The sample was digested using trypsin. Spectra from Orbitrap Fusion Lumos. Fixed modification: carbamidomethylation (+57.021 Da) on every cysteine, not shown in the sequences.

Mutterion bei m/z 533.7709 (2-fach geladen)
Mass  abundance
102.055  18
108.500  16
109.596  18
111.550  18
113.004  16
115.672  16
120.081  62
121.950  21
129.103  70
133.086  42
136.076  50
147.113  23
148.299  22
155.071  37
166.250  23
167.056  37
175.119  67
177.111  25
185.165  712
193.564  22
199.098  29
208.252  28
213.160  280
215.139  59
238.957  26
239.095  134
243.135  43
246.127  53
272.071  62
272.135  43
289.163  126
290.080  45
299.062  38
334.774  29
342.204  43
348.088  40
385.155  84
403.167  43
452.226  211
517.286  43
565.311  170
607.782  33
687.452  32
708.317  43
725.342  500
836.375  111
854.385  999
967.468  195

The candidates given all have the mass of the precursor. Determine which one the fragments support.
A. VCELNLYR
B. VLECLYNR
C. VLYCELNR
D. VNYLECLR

B, namely VLECLYNR. Looking at matched b and y ions, we get 3 for A, 9 for B, 5 for C and 2 for D.

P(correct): 0.99
Annotation:
| m/z | ion |
|---|---|
| 175.119 | y1 |
| 289.163 | y2 |
| 452.226 | y3 |
| 565.311 | y4 |
| 725.342 | y5 |
| 854.385 | y6 |
| 967.468 | y7 |
| 213.160 | b2 |
| 342.204 | b3 |
| 272.135 | y2-NH3 |
| 708.317 | y5-NH3 |
| 836.375 | y6-H2O |
| 185.165 | a2 |
| 215.139 | internal-LE-CO |
| 243.135 | internal-LE |
| 272.071 | internal-EC-H2O |
| 290.080 | internal-EC |
| 385.155 | internal-LEC-H2O |
| 403.167 | internal-LEC |
| 102.055 | Imm-E |
| 136.076 | Imm-Y |